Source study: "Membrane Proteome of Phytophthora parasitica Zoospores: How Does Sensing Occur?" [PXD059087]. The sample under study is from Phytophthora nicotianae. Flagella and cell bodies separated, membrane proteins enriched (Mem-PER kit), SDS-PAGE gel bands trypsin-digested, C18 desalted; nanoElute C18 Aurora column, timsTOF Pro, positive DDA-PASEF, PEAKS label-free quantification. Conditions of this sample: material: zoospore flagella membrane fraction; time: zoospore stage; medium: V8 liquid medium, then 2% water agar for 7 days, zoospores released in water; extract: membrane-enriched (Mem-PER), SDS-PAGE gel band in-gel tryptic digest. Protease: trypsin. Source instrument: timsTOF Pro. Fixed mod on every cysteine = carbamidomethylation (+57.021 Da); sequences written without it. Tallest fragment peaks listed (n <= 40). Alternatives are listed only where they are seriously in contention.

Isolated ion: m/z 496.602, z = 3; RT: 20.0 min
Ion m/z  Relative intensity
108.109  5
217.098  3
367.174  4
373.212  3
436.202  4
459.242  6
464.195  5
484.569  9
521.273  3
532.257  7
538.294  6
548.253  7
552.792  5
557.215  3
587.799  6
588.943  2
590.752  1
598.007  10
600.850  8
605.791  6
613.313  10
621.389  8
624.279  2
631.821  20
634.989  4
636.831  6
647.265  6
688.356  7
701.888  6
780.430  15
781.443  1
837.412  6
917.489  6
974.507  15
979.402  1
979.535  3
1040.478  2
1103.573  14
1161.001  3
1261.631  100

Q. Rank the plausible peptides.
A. LISAEGHEIYISR
Confidence: high
Also possible: none close

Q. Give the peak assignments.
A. 538.294: y4, 780.430: y6, 917.489: y7, 459.242: y7^2+, 974.507: y8, 587.799: y10^2+, 1261.631: y11, 837.412: b8, 521.273: y4-NH3